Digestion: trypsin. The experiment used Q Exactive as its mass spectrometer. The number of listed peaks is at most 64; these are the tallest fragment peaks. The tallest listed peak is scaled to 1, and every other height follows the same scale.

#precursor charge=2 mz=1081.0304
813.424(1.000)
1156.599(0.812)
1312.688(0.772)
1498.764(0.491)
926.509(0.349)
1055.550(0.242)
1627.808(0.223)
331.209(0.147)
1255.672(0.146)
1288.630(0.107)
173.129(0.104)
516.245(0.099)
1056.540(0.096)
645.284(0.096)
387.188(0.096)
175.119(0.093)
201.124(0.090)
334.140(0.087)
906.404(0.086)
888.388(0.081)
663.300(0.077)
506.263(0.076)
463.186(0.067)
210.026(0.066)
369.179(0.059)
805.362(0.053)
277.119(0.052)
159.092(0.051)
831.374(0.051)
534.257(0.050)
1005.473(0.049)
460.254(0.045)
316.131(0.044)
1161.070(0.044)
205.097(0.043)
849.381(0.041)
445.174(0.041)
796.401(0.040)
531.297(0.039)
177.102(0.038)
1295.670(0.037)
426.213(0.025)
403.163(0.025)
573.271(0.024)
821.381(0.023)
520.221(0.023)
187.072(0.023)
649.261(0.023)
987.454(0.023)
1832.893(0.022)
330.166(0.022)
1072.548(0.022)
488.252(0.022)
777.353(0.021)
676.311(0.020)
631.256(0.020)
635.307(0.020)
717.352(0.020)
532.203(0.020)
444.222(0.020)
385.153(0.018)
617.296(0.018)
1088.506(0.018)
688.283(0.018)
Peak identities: 175.119: y1 | 331.209: y3 | 460.254: y4 | 813.424: y8 | 926.509: y9 | 1055.550: y10 | 1156.599: y11 | 1255.672: y12 | 1312.688: y13 | 1498.764: y14 | 1627.808: y15 | 201.124: b2 | 330.166: b3 | 387.188: b4 | 534.257: b5 | 663.300: b6 | 849.381: b7 | 906.404: b8 | 1005.473: b9 | 796.401: y8-NH3 | 1295.670: y13-NH3 | 369.179: b4-H2O | 516.245: b5-H2O | 645.284: b6-H2O | 831.374: b7-H2O | 888.388: b8-H2O | 987.454: b9-H2O | 1088.506: b10-H2O | 173.129: a2 | 506.263: a5 | 635.307: a6 | 821.381: a7 | 177.102: int. GF-CO | 187.072: int. EG | 205.097: int. GF | 277.119: int. FE | 316.131: int. EW | 334.140: int. EGF | 444.222: int. WGVT | 463.186: int. EGFE | 520.221: int. GFEW | 159.092: imm(W)
Assignment: SIEGFEWGVTELPANAEGVR
Confidence: very strong, 99%
Formula: C96H145N25O32; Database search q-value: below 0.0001; Order not fixed by the main ion series: S1-I2, P13-A16, G18-V19